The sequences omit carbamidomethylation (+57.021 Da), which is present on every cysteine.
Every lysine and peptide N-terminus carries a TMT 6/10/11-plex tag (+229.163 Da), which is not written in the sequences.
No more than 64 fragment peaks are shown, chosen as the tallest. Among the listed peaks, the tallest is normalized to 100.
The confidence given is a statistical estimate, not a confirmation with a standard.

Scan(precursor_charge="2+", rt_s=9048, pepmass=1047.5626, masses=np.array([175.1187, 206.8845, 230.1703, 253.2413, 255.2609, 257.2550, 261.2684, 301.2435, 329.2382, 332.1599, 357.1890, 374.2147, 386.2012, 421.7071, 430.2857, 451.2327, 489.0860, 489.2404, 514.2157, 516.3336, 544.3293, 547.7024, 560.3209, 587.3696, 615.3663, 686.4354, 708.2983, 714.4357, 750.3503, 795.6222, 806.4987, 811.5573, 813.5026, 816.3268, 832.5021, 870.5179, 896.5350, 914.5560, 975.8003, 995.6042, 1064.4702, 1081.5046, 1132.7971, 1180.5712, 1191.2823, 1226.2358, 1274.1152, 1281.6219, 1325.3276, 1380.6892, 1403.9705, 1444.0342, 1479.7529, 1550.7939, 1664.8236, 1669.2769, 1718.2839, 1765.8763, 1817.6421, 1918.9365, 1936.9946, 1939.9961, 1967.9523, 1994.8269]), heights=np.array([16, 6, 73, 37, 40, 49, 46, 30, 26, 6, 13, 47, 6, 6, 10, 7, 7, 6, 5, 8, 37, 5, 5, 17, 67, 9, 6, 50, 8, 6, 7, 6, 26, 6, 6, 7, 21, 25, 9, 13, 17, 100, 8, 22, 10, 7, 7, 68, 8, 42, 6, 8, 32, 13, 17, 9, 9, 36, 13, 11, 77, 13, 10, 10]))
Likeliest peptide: VTNAVVTVPAYFNDAQR
Posterior probability: 99%
Monoisotopic mass: 2093.1108 Da
Precursor mass error: -0.1 ppm
Intensity explained: 65%
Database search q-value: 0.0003
Precursor neutral mass: 2093.111 Da
Order not fixed by the main ion series: P9-Y11, F12-N13, A15-Q16
Peak labels:
y1 175.1187
y3 374.2147
y4 489.2404
y6 750.3503
y9 1081.5046
y10 1180.5712
y11 1281.6219
y12 1380.6892
y13 1479.7529
y14 1550.7939
y15 1664.8236
y16 1765.8763
b1 329.2382
b2 430.2857
b3 544.3293
b4 615.3663
b5 714.4357
b6 813.5026
b7 914.5560
y3-NH3 357.1890
y9-NH3 1064.4702
b7-H2O 896.5350
b8-H2O 995.6042
a1 301.2435
a3 516.3336
a4 587.3696
a5 686.4354
int(PAY) 332.1599
int(TNAV) 386.2012
int(PAYFND) 708.2983
cleaved tag 230.1703

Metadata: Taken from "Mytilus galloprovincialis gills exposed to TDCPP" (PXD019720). The sample was sourced from Mytilus galloprovincialis. Recorded for this sample: run type: fraction series; material: gills; mixed conditions: control, solvent control (acetone) and TDCPP 10 µg/L at 7 and 28 days; extract: high pH reversed-phase peptide fraction; fraction: fraction 6. Protein cleavage by trypsin. Tandem mass spectra were obtained on LTQ Orbitrap Elite.